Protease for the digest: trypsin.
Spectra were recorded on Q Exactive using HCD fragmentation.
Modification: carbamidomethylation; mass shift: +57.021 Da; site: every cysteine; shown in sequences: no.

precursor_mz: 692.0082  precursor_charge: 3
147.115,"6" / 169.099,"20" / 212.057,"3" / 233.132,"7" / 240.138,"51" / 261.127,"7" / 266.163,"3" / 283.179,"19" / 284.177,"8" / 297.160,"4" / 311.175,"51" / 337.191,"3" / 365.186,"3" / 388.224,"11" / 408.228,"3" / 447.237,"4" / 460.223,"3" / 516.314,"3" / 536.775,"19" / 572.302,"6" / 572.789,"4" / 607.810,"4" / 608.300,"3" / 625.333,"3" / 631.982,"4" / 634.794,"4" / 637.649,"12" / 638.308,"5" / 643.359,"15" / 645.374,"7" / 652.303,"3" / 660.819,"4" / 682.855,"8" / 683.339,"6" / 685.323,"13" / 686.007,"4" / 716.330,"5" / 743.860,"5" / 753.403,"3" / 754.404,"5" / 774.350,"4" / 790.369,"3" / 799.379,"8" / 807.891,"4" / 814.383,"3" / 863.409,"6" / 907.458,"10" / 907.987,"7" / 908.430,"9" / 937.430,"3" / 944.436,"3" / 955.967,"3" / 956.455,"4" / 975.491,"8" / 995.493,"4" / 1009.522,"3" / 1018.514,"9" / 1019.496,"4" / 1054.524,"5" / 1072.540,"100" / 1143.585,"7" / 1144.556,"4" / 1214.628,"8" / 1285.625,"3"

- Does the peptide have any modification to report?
  Negative.

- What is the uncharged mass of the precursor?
  In daltons, 2073.003, from (m/z − 1.00728) × 3.

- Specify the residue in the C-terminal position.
  Residue: lysine (K).

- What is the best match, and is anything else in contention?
  YPAQQGEYQTHQPVYHK
Estimated probability: 99%

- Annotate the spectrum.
  y5 at 643.359; y16(3+) at 637.649; y2 at 284.177; y13-17(2+) at 799.379; a2 at 233.132; b2 at 261.127; y14-17(2+) at 863.409; y1 at 147.115; y12(2+) at 743.860; b12(2+) at 716.330; y6-17 at 754.404; precursor-18(3+) at 686.007; y3 at 447.237; y13(2+) at 807.891; b7 at 774.350; b14(2+) at 814.383; y16(2+) at 955.967; y8 at 1009.522; b4 at 460.223; y2-18 at 266.163; b11(2+) at 652.303